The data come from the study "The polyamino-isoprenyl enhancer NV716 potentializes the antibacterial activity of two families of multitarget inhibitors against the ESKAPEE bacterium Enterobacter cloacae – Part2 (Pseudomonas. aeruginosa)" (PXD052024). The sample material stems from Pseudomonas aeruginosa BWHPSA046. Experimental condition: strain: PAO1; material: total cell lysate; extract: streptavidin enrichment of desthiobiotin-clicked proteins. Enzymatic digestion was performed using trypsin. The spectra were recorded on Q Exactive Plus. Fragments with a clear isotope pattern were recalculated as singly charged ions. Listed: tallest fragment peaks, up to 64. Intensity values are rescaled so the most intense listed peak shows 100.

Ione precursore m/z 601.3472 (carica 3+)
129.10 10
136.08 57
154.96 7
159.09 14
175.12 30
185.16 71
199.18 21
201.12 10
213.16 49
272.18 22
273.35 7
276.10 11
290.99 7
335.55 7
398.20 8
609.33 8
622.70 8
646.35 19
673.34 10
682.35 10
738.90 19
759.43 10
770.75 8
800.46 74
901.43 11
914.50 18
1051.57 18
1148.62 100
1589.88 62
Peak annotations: 175.12: y1; 800.46: y8; 914.50: y9; 1051.57: y10; 1148.62: y11; 682.35: y13^2; 738.90: y14^2; 1589.88: y15; 213.16: b2; 673.34: y13-H2O^2; 185.16: a2; 201.12: internal IS
Assignment: LVIINTPHNPSGALISR
P(correct): 99%
Chemical formula: C80H136N24O23 | Intensity explained: 67% | Bonds covered: 8 of 16 | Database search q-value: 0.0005 | Measured neutral mass: 1801.020 Da | Order taken from the database: L1-V2, N5-T6, P10-S16